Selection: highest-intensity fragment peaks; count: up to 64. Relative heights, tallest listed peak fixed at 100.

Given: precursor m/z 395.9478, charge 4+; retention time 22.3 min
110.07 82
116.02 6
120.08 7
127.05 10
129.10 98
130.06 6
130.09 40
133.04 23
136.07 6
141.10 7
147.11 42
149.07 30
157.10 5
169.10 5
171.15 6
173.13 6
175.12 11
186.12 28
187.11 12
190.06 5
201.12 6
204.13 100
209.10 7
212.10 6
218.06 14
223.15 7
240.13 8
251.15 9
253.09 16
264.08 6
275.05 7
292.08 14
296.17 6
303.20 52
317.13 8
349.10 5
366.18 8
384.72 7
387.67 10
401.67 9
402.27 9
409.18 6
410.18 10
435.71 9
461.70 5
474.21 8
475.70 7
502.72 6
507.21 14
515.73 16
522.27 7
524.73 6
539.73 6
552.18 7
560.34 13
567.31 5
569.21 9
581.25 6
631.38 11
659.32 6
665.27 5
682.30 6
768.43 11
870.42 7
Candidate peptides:
#1 MC(+57.02)GVDHIHAGTVVGK, 99%
Elemental formula: C66H109N21O20S2
Calculated mass: 1579.7599 Da
Error: +1.4 ppm
Backbone bonds with an ion: 11 of 14
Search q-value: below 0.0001
Taxon: Phaeodactylum tricornutum
Observed mass: 1579.762 Da
Annotated peaks:
| m/z | ion |
|---|---|
| 147.11 | y1 |
| 204.13 | y2 |
| 303.20 | y3 |
| 402.27 | y4 |
| 560.34 | y6 |
| 631.38 | y7 |
| 768.43 | y8 |
| 384.72 | y8^2+ |
| 567.31 | y11^2+ |
| 292.08 | b2 |
| 349.10 | b3 |
| 475.70 | b8^2+ |
| 539.73 | b10^2+ |
| 129.10 | y1-H2O |
| 130.09 | y1-NH3 |
| 186.12 | y2-H2O |
| 187.11 | y2-NH3 |
| 581.25 | b11-H2O^2+ |
| 264.08 | a2 |
| 157.10 | internal GV |
| 173.13 | internal TV-CO |
| 190.06 | internal C(+57.02)G-CO |
| 201.12 | internal TV |
| 209.10 | internal HA |
| 218.06 | internal C(+57.02)G |
| 223.15 | internal HI-CO |
| 251.15 | internal HI |
| 253.09 | internal DH |
| 317.13 | internal C(+57.02)GV |
| 366.18 | internal DHI |
| 409.18 | internal GVDH |
| 110.07 | Imm-H |
| 133.04 | Imm-C(cam) |

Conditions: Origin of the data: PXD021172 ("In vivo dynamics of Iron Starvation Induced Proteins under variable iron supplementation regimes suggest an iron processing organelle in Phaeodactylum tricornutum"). organism=Phaeodactylum tricornutum. Conditions of this sample: material: cells. Proteolytic enzyme: trypsin. Tandem mass spectra were obtained on Q Exactive Plus.